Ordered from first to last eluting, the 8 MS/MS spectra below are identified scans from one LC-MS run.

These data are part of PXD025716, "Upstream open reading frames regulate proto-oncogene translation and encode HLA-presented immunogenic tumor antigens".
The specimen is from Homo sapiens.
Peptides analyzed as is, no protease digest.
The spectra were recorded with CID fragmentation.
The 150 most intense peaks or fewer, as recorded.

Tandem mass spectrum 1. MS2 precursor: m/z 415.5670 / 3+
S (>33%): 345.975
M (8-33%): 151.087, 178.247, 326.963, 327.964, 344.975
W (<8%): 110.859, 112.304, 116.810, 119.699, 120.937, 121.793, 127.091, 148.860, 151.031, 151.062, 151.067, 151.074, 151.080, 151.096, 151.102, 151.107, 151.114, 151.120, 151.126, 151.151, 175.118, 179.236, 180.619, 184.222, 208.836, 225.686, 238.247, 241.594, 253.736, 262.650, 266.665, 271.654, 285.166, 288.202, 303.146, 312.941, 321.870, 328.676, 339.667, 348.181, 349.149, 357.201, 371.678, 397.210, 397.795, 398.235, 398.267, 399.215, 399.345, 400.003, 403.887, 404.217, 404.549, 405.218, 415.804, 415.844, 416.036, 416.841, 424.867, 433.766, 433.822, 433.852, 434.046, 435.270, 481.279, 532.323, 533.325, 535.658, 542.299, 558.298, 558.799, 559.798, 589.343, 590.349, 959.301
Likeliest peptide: RQKENGPFLR, very likely
Chemical formula: C54H89N19O15 | Calculated monoisotopic mass: 1243.6786 Da | Measured neutral mass: 1243.679 Da | Order not fixed by the main ion series: R1-Q2, K3-E4
Annotated peaks: 175.118 = y1, 262.650 = b4-H2O++, 266.665 = y4++, 271.654 = b4++, 285.166 = b2, 288.202 = y2, 328.676 = b5++, 348.181 = b6-H2O++, 435.270 = y3, 532.323 = y4, 533.325 = y4 M+1, 542.299 = b4, 589.343 = y5, 590.349 = y5 M+1

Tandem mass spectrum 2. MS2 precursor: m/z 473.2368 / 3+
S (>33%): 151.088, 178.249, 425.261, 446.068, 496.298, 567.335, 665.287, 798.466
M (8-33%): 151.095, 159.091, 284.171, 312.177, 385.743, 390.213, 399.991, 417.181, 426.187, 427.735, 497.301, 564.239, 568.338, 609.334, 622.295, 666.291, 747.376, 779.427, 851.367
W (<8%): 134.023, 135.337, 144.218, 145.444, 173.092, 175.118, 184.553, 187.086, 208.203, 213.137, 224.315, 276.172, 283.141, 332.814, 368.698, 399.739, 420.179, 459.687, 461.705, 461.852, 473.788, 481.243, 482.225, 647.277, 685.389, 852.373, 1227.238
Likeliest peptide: RYEDTWAALHR, near certain
Chemical formula: C63H92N20O18 | Calculated monoisotopic mass: 1416.6898 Da | Measured neutral mass: 1416.689 Da | Order not fixed by the main ion series: R1-D4
Annotated peaks: 159.091 = immonium W, 175.118 = y1, 213.137 = y3++, 284.171 = y5++, 312.177 = y2, 368.698 = y6-NH3++, 417.181 = b6-H2O++, 425.261 = y3, 426.187 = b6++, 427.735 = y7++, 461.705 = b7++, 496.298 = y4, 497.301 = y4 M+1, 564.239 = b4, 567.335 = y5, 568.338 = y5 M+1, 622.295 = b10++, 647.277 = b5-H2O, 665.287 = b5, 666.291 = b5 M+1, 851.367 = b6, 852.373 = b6 M+1

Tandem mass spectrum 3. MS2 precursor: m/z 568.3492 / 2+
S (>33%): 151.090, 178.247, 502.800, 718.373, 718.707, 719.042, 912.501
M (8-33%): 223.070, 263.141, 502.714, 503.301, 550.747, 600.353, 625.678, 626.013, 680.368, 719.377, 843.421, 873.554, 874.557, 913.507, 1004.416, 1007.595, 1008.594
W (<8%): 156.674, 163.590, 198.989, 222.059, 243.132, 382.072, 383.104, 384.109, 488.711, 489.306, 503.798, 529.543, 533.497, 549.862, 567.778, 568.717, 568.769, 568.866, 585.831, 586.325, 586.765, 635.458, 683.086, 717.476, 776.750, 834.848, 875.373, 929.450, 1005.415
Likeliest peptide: KYLKNLLMI, very likely
Chemical formula: C54H94N12O12S | Calculated monoisotopic mass: 1134.6835 Da | Measured neutral mass: 1134.684 Da | Order not fixed by the main ion series: Y2-N5
Annotated peaks: 263.141 = y2, 489.306 = y4, 502.800 = b8++, 503.301 = b8++ M+1, 586.325 = y5-NH3, 873.554 = b7, 874.557 = b7 M+1, 1007.595 = y8, 1008.594 = y8 M+1

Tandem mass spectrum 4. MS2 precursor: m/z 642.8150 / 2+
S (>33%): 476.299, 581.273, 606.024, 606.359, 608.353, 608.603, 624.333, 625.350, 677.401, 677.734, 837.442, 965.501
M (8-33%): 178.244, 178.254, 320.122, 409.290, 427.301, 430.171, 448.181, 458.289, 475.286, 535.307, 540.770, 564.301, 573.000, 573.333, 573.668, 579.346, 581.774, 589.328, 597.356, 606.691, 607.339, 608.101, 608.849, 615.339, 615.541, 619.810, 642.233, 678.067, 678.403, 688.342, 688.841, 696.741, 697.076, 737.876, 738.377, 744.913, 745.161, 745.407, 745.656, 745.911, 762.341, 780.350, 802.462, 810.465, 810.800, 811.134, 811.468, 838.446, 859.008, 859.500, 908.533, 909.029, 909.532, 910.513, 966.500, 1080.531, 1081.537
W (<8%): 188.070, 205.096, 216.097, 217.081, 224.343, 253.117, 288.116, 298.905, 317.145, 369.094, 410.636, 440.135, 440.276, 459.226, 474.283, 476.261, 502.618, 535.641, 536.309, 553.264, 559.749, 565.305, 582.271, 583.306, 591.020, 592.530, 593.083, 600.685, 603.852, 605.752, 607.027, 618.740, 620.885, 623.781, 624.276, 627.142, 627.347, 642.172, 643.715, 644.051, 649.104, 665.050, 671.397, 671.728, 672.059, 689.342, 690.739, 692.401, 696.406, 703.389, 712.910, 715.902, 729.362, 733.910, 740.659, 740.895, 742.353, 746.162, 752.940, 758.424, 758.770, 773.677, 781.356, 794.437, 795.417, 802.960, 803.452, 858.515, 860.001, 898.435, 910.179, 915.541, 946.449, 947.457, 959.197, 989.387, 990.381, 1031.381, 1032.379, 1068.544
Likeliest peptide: SEAVSHLLQDW, very likely
Chemical formula: C57H85N15O19 | Calculated monoisotopic mass: 1283.6146 Da | Measured neutral mass: 1283.615 Da | Order not fixed by the main ion series: S1-E2, S5-L8
Annotated peaks: 205.096 = y1, 217.081 = b2, 288.116 = b3, 320.122 = y2, 430.171 = y3-H2O, 448.181 = y3, 540.770 = b10++, 837.442 = b8, 838.446 = b8 M+1, 898.435 = y7, 965.501 = b9, 966.500 = b9 M+1, 1068.544 = y9, 1080.531 = b10, 1081.537 = b10 M+1

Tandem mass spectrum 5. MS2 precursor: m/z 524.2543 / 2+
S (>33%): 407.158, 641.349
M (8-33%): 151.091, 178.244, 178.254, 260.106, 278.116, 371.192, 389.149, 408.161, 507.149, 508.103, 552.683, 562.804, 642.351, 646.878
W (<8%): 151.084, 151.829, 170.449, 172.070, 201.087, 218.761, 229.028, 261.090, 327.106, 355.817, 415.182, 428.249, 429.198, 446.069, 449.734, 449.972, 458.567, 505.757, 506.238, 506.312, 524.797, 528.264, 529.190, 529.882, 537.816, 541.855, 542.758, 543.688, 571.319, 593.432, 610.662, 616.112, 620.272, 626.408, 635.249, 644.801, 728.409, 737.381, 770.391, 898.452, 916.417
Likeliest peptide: AEVDIIEQM, near certain
Chemical formula: C44H74N10O17S | Calculated monoisotopic mass: 1046.4954 Da | Measured neutral mass: 1046.494 Da | Order not fixed by the main ion series: A1-E2, V3-D4
Annotated peaks: 201.087 = b2, 260.106 = y2-H2O, 261.090 = y2-NH3, 278.116 = y2, 371.192 = IEQ internal, 389.149 = y3-H2O, 407.158 = y3, 408.161 = y3 M+1, 415.182 = b4, 528.264 = b5, 641.349 = b6, 642.351 = b6 M+1, 770.391 = b7, 898.452 = b8

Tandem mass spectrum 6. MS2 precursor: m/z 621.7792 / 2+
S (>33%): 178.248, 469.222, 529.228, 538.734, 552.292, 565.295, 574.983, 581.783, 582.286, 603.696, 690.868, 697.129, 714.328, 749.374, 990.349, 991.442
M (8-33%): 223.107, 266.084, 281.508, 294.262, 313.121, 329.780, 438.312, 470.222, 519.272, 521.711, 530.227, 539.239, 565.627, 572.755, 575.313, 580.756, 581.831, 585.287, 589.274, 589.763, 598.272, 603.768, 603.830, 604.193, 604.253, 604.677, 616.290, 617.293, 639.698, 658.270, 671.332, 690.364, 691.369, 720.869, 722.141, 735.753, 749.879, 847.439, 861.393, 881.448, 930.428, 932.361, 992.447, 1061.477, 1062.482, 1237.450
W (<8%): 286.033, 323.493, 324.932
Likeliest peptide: EEVNIEFEAY, very likely
Chemical formula: C56H79N11O21 | Calculated monoisotopic mass: 1241.5452 Da | Measured neutral mass: 1241.544 Da | Order not fixed by the main ion series: E1-I5, E8-A9
Annotated peaks: 529.228 = y4, 530.227 = y4 M+1, 585.287 = b5, 658.270 = y5, 714.328 = b6, 861.393 = b7, 1061.477 = b9, 1062.482 = b9 M+1

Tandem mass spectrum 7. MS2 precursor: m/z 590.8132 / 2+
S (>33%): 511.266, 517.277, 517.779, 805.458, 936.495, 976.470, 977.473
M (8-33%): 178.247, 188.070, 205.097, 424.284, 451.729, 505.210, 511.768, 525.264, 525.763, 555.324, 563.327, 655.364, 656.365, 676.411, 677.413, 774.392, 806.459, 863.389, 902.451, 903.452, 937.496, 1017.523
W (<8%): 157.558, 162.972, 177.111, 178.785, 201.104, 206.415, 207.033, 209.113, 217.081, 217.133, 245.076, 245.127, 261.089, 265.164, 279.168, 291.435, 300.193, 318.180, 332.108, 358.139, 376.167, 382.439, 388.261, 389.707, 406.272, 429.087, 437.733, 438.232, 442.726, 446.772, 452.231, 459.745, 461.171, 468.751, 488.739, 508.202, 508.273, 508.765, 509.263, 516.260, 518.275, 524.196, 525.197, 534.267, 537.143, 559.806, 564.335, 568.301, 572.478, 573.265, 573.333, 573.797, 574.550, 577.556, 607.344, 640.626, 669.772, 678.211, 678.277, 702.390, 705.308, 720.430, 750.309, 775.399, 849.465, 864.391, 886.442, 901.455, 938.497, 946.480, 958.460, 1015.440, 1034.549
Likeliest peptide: FPMELRQFL, near certain
Chemical formula: C56H85N13O13S | Calculated monoisotopic mass: 1179.6111 Da | Measured neutral mass: 1179.612 Da | Order not fixed by the main ion series: none
Annotated peaks: 217.133 = a2, 245.127 = b2, 261.089 = ME internal, 279.168 = y2, 358.139 = PME internal, 376.167 = b3, 442.726 = b7-H2O++, 451.729 = b7++, 452.231 = b7++ M+1, 459.745 = y7-H2O++, 468.751 = y7++, 505.210 = b4, 508.273 = y8-H2O++, 508.765 = y8-NH3++, 516.260 = b8-H2O++, 517.277 = y8++, 517.779 = y8++ M+1, 518.275 = y8++ M+2, 525.264 = b8++, 525.763 = b8++ M+1, 563.327 = y4, 564.335 = y4 M+1, 676.411 = y5, 677.413 = y5 M+1, 774.392 = b6, 775.399 = b6 M+1, 805.458 = y6, 806.459 = y6 M+1, 902.451 = b7, 903.452 = b7 M+1, 936.495 = y7, 937.496 = y7 M+1, 938.497 = y7 M+2
Probable second peptide in the scan: AEDFLEKLAF, charge 2, m/z 591.81; its peaks: 607.344 = y5, 705.308 = b6, 720.430 = y6, 946.480 = b8, 1017.523 = b9

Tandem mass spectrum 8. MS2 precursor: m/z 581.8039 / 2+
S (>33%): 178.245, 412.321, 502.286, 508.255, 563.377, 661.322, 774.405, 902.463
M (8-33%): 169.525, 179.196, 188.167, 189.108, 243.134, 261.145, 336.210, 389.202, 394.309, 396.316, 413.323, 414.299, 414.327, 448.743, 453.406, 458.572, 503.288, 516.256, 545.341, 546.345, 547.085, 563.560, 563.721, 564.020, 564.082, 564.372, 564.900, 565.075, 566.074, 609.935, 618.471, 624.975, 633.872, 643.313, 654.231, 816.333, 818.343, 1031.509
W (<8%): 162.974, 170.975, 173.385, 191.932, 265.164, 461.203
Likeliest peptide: MEISSILQEL, near certain
Chemical formula: C50H87N11O18S | Calculated monoisotopic mass: 1161.5951 Da | Measured neutral mass: 1161.593 Da | Order not fixed by the main ion series: M1-S4, S5-I6
Annotated peaks: 243.134 = y2-H2O, 261.145 = y2, 389.202 = y3, 461.203 = b4, 502.286 = y4, 503.288 = y4 M+1, 643.313 = b6-H2O, 661.322 = b6, 774.405 = b7, 902.463 = b8, 1031.509 = b9